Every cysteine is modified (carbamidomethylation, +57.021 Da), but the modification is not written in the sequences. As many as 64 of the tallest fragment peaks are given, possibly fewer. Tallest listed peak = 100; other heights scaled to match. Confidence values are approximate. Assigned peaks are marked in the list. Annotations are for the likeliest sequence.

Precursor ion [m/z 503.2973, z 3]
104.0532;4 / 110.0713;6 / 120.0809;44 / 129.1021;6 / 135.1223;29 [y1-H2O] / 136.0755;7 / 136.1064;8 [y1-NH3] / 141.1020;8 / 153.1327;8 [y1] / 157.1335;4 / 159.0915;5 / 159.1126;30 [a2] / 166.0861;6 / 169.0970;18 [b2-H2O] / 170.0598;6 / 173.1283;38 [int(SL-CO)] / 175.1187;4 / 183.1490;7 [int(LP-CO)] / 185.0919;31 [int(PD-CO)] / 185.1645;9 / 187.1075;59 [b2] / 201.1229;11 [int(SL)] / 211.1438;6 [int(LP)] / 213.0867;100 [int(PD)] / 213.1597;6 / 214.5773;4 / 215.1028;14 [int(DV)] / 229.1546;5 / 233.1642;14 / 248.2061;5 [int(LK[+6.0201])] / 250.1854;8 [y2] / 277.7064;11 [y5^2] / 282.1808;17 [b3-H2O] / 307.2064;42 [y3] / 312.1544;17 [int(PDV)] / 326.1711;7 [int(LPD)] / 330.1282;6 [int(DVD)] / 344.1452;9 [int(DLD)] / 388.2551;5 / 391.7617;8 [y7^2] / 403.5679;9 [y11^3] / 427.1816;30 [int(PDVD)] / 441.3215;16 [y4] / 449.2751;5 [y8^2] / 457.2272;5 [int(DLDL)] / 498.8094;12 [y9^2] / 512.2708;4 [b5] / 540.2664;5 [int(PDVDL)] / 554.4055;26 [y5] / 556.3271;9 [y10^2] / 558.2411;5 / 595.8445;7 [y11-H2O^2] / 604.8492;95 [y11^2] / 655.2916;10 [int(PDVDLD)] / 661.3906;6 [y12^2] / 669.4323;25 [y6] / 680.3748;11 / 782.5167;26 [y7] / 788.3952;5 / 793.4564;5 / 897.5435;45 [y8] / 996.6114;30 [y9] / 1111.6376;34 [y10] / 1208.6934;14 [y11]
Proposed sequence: VSLPDVDLDLK[+6.0201]GPK[+6.0201]
Probability: 0.99
Mods: a heavy SILAC label on K11 and a heavy SILAC label on K14; Error: +0.3 ppm; Explained intensity: 84%; Bonds covered: 12 of 13; Organism: Mus musculus

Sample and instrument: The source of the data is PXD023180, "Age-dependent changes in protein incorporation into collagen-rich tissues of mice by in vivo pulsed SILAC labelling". Organism of origin: Mus musculus. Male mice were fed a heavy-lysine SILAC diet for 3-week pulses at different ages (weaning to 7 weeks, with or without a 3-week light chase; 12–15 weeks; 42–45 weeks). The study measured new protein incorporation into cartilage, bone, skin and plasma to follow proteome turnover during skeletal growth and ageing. Conditions of this sample: treatment: pulsed SILAC heavy lysine diet. For digestion, trypsin was used. Fragmentation method: HCD.